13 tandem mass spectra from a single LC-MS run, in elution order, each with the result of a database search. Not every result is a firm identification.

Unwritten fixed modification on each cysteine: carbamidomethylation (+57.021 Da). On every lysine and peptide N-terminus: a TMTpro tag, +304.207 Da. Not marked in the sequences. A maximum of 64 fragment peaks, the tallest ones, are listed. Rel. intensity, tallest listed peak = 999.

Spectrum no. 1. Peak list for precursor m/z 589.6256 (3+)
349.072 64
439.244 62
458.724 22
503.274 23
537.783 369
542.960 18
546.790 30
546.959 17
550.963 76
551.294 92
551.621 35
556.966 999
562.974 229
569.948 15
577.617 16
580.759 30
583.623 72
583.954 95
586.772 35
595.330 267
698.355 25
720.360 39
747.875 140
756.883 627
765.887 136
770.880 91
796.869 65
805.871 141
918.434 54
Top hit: QGSGSRQS[Phospho]PSHVR (prob. 90%)
Identified fragments: [(556.97, "parent-H3PO4^3"), (537.78, "b8-H3PO4^2"), (595.33, "y5"), (583.95, "parent-NH3^3"), (583.62, "parent-H2O^3"), (439.24, "b6^2"), (586.77, "b8^2"), (546.79, "y10-H3PO4^2"), (698.36, "b11-H3PO4^2"), (503.27, "b7^2")]

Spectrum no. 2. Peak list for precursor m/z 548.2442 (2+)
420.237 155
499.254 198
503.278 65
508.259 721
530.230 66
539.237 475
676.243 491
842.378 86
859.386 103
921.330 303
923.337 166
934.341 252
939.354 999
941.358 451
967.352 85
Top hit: DGY[Phospho]GGSR (prob. 25%)
Identified fragments: [(676.24, "y6"), (539.24, "parent-H2O^2"), (499.25, "parent-H3PO4^2"), (420.24, "b1")]

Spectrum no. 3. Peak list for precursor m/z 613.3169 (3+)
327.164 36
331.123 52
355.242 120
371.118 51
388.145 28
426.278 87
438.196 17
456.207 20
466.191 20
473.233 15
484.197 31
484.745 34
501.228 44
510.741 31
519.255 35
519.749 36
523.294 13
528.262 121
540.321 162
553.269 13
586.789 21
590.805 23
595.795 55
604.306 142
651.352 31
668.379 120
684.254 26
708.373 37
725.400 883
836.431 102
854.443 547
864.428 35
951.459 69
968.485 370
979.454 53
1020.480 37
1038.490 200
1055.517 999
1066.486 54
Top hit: not identified

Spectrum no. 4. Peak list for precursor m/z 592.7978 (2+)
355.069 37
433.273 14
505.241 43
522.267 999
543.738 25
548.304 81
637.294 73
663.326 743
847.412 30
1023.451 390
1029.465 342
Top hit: QDDPSYR (prob. 75%)
Identified fragments: [(522.27, "y4"), (663.33, "b3"), (548.30, "b2"), (637.29, "y5"), (505.24, "y4-NH3"), (847.41, "b5"), (433.27, "b1")]

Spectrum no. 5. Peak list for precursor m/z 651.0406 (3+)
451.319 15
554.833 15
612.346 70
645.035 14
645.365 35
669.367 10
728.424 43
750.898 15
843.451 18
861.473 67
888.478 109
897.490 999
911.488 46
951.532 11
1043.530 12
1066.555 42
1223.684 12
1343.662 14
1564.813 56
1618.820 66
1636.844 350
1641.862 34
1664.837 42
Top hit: NGKAEDNYK (prob. 90%)
Identified fragments: [(612.35, "b6^2"), (728.42, "y3"), (645.37, "parent-NH3^3"), (843.45, "y4"), (451.32, "y1"), (750.90, "b8^2"), (554.83, "b5^2"), (645.04, "parent-H2O^3"), (1223.68, "b6"), (1043.53, "y6"), (669.37, "b7^2")]

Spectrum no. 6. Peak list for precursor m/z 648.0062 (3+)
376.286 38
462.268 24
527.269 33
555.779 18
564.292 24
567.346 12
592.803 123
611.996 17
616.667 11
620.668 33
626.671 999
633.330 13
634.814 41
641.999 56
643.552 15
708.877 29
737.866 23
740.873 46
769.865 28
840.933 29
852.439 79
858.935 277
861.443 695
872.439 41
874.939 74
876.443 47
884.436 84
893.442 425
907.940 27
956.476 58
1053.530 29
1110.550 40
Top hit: VYTM[Oxidation]GPPREELSSR (prob. 98%)
Identified fragments: [(626.67, "parent-CH4SO^3"), (884.44, "b13^2"), (956.48, "y8-NH3"), (642.00, "parent-H2O^3"), (876.44, "y7"), (740.87, "b10^2"), (872.44, "b5"), (1110.55, "y10-NH3"), (376.29, "a1"), (527.27, "y9-NH3^2"), (840.93, "b12^2"), (1053.53, "y9-NH3"), (769.87, "y13^2"), (564.29, "y10^2"), (462.27, "y4"), (737.87, "y13-CH4SO^2"), (555.78, "y10-NH3^2"), (567.35, "b2")]

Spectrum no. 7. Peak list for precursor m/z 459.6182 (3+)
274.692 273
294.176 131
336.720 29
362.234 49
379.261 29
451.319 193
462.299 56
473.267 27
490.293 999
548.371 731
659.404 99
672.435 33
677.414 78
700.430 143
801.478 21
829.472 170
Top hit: GQPLEPK (prob. 95%)
Identified fragments: [(490.29, "b2"), (548.37, "y2"), (274.69, "y2^2"), (451.32, "y1"), (829.47, "b5"), (700.43, "b4"), (659.40, "y3-H2O"), (677.41, "y3"), (462.30, "a2"), (362.23, "b1"), (672.44, "a4"), (473.27, "b2-NH3"), (801.48, "a5")]

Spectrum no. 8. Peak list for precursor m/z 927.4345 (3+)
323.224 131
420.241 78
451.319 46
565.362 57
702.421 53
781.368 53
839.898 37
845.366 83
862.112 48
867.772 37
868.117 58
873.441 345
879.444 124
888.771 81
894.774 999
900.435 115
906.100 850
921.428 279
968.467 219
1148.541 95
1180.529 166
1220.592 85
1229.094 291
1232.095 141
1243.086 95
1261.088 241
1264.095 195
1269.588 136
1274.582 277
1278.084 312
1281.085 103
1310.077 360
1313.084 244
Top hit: DM[Oxidation]YDKEY[Phospho]Y[Phospho]SVHNK (prob. 80%)
Identified fragments: [(894.77, "parent-H3PO4^3"), (906.10, "parent-CH4SO^3"), (921.43, "parent-H2O^3"), (968.47, "y9^2"), (845.37, "b4"), (420.24, "b1"), (565.36, "y2"), (702.42, "y3"), (781.37, "b4-CH4SO"), (451.32, "y1")]

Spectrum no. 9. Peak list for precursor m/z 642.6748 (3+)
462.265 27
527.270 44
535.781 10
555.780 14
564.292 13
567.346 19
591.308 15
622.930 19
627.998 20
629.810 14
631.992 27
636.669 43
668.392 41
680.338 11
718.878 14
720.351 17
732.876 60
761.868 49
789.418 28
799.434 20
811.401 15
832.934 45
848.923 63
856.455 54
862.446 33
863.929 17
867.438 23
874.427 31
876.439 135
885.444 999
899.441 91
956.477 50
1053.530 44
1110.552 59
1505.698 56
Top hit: VYTMGPPREELSSR (prob. 99%)
Identified fragments: [(732.88, "b10^2"), (1110.55, "y10-NH3"), (1505.70, "y13-NH3"), (856.46, "b5"), (956.48, "y8-NH3"), (761.87, "y13^2"), (832.93, "b12^2"), (1053.53, "y9-NH3"), (527.27, "y9-NH3^2"), (636.67, "parent-H2O^3"), (668.39, "b3"), (789.42, "b11^2"), (462.27, "y4"), (867.44, "b13-H2O^2"), (799.43, "b4"), (567.35, "b2"), (720.35, "y6"), (591.31, "y5"), (555.78, "y10-NH3^2"), (629.81, "y11^2"), (564.29, "y10^2"), (680.34, "y12^2"), (535.78, "y9^2")]

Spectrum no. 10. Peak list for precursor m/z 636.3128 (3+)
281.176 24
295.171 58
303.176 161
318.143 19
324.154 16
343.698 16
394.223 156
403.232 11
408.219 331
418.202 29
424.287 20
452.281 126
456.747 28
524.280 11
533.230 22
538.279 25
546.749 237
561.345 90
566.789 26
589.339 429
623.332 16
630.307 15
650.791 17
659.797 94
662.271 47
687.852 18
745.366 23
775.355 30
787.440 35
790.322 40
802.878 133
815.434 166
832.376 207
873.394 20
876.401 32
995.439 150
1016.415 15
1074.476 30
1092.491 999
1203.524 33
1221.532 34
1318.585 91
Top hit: FHPEPYGLEDDQR (prob. 99%)
Identified fragments: [(1092.49, "y9"), (589.34, "b2"), (408.22, "b4^2"), (546.75, "y9^2"), (832.38, "y7"), (815.43, "b4"), (303.18, "y2"), (995.44, "y8"), (802.88, "b11^2"), (452.28, "b1"), (659.80, "y11^2"), (1318.59, "y11"), (561.35, "a2"), (295.17, "b2^2"), (662.27, "y5"), (787.44, "a4"), (1221.53, "y10"), (1203.52, "y10-H2O"), (775.36, "y6"), (1074.48, "y9-H2O"), (418.20, "y3"), (456.75, "b5^2"), (566.79, "b7^2"), (538.28, "b6^2"), (745.37, "b10^2"), (533.23, "y4"), (424.29, "a1"), (318.14, "int. PYG"), (687.85, "b9^2"), (650.79, "y11-H2O^2"), (324.15, "int. PEP"), (343.70, "b3^2"), (623.33, "b8^2"), (630.31, "parent-H2O^3")]

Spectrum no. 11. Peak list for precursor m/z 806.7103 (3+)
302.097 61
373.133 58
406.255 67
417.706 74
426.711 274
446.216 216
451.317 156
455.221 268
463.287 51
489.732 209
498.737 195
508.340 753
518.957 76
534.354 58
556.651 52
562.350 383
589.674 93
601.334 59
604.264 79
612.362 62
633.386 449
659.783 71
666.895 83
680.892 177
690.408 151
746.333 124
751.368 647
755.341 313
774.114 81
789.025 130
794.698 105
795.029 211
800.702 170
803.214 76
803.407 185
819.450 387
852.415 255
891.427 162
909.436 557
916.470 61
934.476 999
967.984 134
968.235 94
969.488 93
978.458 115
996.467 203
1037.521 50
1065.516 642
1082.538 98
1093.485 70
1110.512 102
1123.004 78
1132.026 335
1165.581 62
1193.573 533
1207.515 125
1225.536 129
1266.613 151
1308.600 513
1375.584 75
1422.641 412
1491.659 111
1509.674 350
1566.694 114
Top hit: TGVAGEDMQDNSGTY[Phospho]GK (prob. 99%)
Identified fragments: [(934.48, "b7"), (508.34, "y2"), (751.37, "y3"), (1065.52, "b8"), (909.44, "y5"), (1193.57, "b9"), (1308.60, "b10"), (633.39, "b4"), (1422.64, "b11"), (819.45, "b6"), (562.35, "b3"), (1509.67, "b12"), (426.71, "y4^2"), (455.22, "y5^2"), (852.42, "y4"), (446.22, "y5-H2O^2"), (489.73, "y6-H2O^2"), (996.47, "y6"), (498.74, "y6^2"), (800.70, "parent-H2O^3"), (891.43, "y5-H2O"), (451.32, "y1"), (690.41, "b5"), (1225.54, "y8"), (1207.52, "y8-H2O"), (978.46, "y6-H2O"), (1566.69, "b13"), (1491.66, "b12-H2O"), (1110.51, "y7"), (604.26, "y8-H2O^2"), (417.71, "y4-H2O^2"), (1093.49, "y7-NH3"), (1165.58, "a9"), (916.47, "b7-H2O"), (302.10, "int. GED"), (534.35, "a3"), (373.13, "int. AGED"), (463.29, "b2"), (1037.52, "a8")]

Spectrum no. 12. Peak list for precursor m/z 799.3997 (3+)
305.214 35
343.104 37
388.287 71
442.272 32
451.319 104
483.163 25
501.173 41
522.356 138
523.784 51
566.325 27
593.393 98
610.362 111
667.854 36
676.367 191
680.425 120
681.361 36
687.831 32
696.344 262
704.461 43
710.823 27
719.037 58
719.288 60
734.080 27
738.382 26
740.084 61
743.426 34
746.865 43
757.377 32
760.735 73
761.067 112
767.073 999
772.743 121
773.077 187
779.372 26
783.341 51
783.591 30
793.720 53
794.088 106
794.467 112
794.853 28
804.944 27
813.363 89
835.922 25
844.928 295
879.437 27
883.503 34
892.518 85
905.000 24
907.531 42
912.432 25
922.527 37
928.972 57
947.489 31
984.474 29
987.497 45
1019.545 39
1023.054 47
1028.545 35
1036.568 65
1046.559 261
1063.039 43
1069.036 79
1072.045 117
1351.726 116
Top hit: HVS[Phospho]PVTPPREVPIY[Phospho]ANR (prob. 90%)
Identified fragments: [(844.93, "y14^2"), (696.34, "y11^2"), (610.36, "b3-H3PO4"), (813.36, "y6"), (928.97, "y16-H3PO4^2"), (793.72, "parent-NH3^3"), (987.50, "b6-H2O"), (746.87, "y12^2"), (907.53, "b6-H3PO4"), (305.21, "intact tag"), (743.43, "b11-H3PO4^2"), (442.27, "b1"), (687.83, "y11-NH3^2"), (879.44, "y15-H3PO4^2"), (912.43, "y7"), (835.92, "y14-H2O^2")]

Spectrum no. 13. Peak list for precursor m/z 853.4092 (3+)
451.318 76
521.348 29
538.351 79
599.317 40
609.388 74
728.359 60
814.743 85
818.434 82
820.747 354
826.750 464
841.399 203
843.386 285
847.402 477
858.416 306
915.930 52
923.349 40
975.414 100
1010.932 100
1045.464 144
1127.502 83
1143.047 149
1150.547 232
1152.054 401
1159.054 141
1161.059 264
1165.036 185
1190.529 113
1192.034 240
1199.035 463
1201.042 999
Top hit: YMEDSTY[Phospho]Y[Phospho]KASK (prob. 85%)
Identified fragments: [(847.40, "parent-H2O^3"), (820.75, "parent-H3PO4^3"), (858.42, "y8^2"), (843.39, "b4"), (975.41, "b9^2"), (1010.93, "b10^2"), (538.35, "y2"), (451.32, "y1"), (609.39, "y3"), (728.36, "b3"), (915.93, "y9^2"), (599.32, "b2"), (521.35, "y4^2")]

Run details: organism=Homo sapiens. The sample: strain: NCI-H358; material: cells; mixed: parental and AMG510-resistant cells, untreated or AMG510-treated, 3 replicates each. The digestion used trypsin. Data acquired on Q Exactive.